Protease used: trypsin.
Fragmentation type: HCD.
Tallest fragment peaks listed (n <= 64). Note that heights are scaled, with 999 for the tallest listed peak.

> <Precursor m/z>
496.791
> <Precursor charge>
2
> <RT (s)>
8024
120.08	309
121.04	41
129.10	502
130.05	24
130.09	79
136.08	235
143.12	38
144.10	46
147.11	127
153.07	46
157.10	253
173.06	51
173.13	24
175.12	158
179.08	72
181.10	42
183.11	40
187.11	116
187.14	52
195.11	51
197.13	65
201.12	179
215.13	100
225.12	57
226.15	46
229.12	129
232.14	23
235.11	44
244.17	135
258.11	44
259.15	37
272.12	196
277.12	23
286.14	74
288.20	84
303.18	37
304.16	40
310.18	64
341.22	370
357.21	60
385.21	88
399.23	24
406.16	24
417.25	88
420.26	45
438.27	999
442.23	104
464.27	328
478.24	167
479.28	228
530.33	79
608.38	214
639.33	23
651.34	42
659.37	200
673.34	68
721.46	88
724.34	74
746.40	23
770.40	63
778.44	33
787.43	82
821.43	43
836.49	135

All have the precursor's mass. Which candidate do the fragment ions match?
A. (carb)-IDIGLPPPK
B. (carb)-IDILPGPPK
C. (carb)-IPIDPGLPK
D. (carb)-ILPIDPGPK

Candidate A. b and y ions that find a matching peak: 11 for A, 9 for B, 4 for C and 4 for D.

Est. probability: 99%
Peak labels: y4 (438.27) | a1 (129.10) | y3 (341.22) | b1 (157.10) | y6 (608.38) | b2 (272.12) | int(DI-28) (201.12) | y8 (836.49) | y2 (244.17) | int(DI) (229.12) | y1 (147.11) | b4 (442.23) | b3 (385.21) | y7 (721.46) | y1-17 (130.09) | int(DIG) (286.14) | a3 (357.21) | int(PP) (195.11) | y2-18 (226.15) | y4-18 (420.26)